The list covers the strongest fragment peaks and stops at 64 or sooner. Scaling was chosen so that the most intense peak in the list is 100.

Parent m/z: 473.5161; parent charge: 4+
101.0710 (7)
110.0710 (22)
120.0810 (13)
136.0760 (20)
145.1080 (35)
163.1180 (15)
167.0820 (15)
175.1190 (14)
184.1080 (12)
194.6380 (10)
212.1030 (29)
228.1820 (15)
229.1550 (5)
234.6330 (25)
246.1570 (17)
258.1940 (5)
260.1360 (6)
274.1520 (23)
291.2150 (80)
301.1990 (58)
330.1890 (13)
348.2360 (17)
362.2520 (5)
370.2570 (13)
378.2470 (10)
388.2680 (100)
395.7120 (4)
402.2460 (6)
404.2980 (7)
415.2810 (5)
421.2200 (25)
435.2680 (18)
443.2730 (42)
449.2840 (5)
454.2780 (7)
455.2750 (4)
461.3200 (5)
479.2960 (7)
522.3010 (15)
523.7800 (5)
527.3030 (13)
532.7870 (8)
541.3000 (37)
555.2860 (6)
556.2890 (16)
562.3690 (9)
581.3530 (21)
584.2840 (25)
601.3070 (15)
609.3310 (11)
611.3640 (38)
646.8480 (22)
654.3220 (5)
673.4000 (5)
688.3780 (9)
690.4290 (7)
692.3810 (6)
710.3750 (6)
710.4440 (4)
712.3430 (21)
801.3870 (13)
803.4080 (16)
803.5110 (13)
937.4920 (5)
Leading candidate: [iTRAQ4plex]-EFYQPK[iTRAQ4plex]PNPNPK[iTRAQ4plex]
Probability: 0.99
Lower-ranked matches: -
PTMs: an iTRAQ 4-plex tag on the N-terminus, an iTRAQ 4-plex tag on K6 and an iTRAQ 4-plex tag on K12; Elemental formula: C80[13C]9H135N20[15N]3O22; Error: -0.6 ppm; Explained intensity: 46%; Cleavages seen: 8 of 11; Source protein: Protein SPMIP9 (Spmip9, Q9DAG4); Taxon: Mus musculus; Precursor neutral mass: 1890.035 Da
Fragment matches:
101.0710 (7) <Imm-Q>
110.0710 (22) <n/a>
120.0810 (13) <Imm-F>
136.0760 (20) <Imm-Y>
145.1080 (35) <cleaved tag>
163.1180 (15) <n/a>
167.0820 (15) <n/a>
175.1190 (14) <n/a>
184.1080 (12) <n/a>
194.6380 (10) <y2^2>
212.1030 (29) <n/a>
228.1820 (15) <n/a>
229.1550 (5) <n/a>
234.6330 (25) <n/a>
246.1570 (17) <a1>
258.1940 (5) <n/a>
260.1360 (6) <n/a>
274.1520 (23) <b1>
291.2150 (80) <y1>
301.1990 (58) <n/a>
330.1890 (13) <n/a>
348.2360 (17) <n/a>
362.2520 (5) <n/a>
370.2570 (13) <y2-18>
378.2470 (10) <n/a>
388.2680 (100) <y2>
395.7120 (4) <n/a>
402.2460 (6) <n/a>
404.2980 (7) <n/a>
415.2810 (5) <n/a>
421.2200 (25) <b2>
435.2680 (18) <n/a>
443.2730 (42) <n/a>
449.2840 (5) <n/a>
454.2780 (7) <n/a>
455.2750 (4) <n/a>
461.3200 (5) <n/a>
479.2960 (7) <n/a>
522.3010 (15) <n/a>
523.7800 (5) <n/a>
527.3030 (13) <n/a>
532.7870 (8) <b6-17^2>
541.3000 (37) <b6^2>
555.2860 (6) <n/a>
556.2890 (16) <a3>
562.3690 (9) <n/a>
581.3530 (21) <y4-18>
584.2840 (25) <b3>
601.3070 (15) <n/a>
609.3310 (11) <n/a>
611.3640 (38) <n/a>
646.8480 (22) <b8^2>
654.3220 (5) <n/a>
673.4000 (5) <n/a>
688.3780 (9) <n/a>
690.4290 (7) <n/a>
692.3810 (6) <n/a>
710.3750 (6) <n/a>
710.4440 (4) <n/a>
712.3430 (21) <b4>
801.3870 (13) <n/a>
803.4080 (16) <n/a>
803.5110 (13) <n/a>
937.4920 (5) <n/a>

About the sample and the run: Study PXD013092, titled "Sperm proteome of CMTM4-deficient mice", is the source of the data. Origin (species): Mus musculus. Experimental condition: material: sperm; itraq mix: Cmtm4 knockout and wild type. The sample was digested using trypsin. Recorded on Q Exactive.